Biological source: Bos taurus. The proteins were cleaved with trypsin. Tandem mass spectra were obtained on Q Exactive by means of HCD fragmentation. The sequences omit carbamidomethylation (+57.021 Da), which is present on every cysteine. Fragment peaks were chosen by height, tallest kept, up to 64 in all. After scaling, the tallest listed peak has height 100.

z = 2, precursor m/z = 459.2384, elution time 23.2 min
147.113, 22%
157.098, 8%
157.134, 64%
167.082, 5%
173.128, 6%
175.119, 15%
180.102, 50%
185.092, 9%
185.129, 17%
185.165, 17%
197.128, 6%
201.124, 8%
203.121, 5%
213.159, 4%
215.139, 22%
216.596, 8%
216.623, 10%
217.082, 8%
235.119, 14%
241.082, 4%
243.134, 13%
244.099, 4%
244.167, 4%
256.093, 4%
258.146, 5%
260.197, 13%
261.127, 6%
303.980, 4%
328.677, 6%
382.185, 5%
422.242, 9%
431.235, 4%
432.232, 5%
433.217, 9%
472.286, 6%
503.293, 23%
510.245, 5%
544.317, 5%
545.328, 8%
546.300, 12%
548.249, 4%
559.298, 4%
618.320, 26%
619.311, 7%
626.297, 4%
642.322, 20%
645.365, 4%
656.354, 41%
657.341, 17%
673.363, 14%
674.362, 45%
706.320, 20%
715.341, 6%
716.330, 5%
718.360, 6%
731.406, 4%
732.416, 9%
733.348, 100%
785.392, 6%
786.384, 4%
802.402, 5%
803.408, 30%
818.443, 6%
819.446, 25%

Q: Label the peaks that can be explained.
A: 733.35 y6, 157.13 a2, 618.32 y5, 503.29 y4, 185.13 b2, 175.12 y1, 715.34 y6-H2O

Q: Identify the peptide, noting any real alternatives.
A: ALDDTQVR, probability 0.95

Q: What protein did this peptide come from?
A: UDP-glucose ceramide glucosyltransferase-like 1 (UGGT2, A0AAA9RVW3), residues 243 to 250.

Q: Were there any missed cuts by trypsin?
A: Zero.